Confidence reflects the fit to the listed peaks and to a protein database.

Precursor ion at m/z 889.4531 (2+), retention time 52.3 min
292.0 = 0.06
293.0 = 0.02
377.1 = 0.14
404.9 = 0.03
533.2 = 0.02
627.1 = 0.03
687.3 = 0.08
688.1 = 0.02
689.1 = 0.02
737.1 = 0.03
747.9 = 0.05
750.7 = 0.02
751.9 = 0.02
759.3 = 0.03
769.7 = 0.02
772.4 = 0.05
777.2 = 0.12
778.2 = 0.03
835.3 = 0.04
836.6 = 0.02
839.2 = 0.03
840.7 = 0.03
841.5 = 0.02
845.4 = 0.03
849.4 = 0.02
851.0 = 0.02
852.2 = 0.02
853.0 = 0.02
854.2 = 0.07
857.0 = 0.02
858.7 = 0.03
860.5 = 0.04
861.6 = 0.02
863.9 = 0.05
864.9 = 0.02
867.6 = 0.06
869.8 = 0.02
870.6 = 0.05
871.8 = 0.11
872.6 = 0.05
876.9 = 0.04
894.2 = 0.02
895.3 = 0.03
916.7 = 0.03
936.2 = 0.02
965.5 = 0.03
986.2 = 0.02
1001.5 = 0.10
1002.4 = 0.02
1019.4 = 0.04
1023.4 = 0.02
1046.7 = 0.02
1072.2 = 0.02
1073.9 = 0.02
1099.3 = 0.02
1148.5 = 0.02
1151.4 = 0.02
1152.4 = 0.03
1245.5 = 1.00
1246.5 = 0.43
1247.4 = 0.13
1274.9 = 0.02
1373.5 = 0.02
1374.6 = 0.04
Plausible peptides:
1. YAGLKPEELPTCESLK, probability 85%
Mods: none
Molecular formula: C79H128N18O26S
Error: -2.9 ppm
Share of listed intensity explained: 55%
Observed mass: 1776.892 Da
Order not shown by the fragments: Y1-A2, E8-L9, P10-K16
Fragment annotation: 1245.5 is y11+, 1246.5 is y11+ M+1, 377.1 is a4+, 777.2 is y7+, 1001.5 is b9+, 687.3 is y12++, 292.0 is b3+, 772.4 is y14++, 1019.4 is y9+, 778.2 is y7+ M+1, 533.2 is b5+, 1148.5 is y10+

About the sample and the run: Digested with trypsin. Tandem mass spectra were obtained by CID. The fragment scans are low resolution (about ±0.5 m/z).